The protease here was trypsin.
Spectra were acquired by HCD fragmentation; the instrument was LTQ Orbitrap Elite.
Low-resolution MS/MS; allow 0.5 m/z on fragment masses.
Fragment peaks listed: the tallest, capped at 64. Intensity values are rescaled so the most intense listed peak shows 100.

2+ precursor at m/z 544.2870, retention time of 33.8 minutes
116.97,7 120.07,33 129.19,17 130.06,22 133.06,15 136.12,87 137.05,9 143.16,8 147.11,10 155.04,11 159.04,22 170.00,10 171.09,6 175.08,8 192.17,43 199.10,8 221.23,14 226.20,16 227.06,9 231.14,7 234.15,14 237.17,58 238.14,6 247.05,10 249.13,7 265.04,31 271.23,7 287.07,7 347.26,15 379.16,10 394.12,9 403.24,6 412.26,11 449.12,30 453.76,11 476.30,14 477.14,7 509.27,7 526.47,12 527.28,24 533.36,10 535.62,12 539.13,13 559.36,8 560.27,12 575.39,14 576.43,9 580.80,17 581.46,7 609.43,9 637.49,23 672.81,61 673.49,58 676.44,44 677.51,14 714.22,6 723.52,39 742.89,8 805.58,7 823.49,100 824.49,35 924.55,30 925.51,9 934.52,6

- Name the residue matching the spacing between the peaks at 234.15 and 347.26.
  The step is 113.11; leucine or isoleucine (L/I) has residue mass 113.08 and matches it.

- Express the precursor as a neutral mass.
  With 1.00728 as the proton mass, (m/z − 1.00728) × 2 = 1086.559 Da.

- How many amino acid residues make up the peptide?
  Length: 9 residues.

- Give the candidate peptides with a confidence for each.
  1) YTFTVELSK	99%

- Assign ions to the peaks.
  immonium F at 120.07 | y(1)-H2O at 129.19 | y(1) at 147.11 | y(2) at 234.15 | a(2) at 237.17 | b(2)-H2O at 247.05 | b(2) at 265.04 | y(3) at 347.26 | b(3)-H2O at 394.12 | y(7)-H2O(2+) at 403.24 | b(3) at 412.26 | y(4) at 476.30 | y(5) at 575.39 | y(6) at 676.44 | y(6) M+1 at 677.51 | y(7)-H2O at 805.58 | y(7) at 823.49 | y(7) M+1 at 824.49 | y(8) at 924.55 | y(8) M+1 at 925.51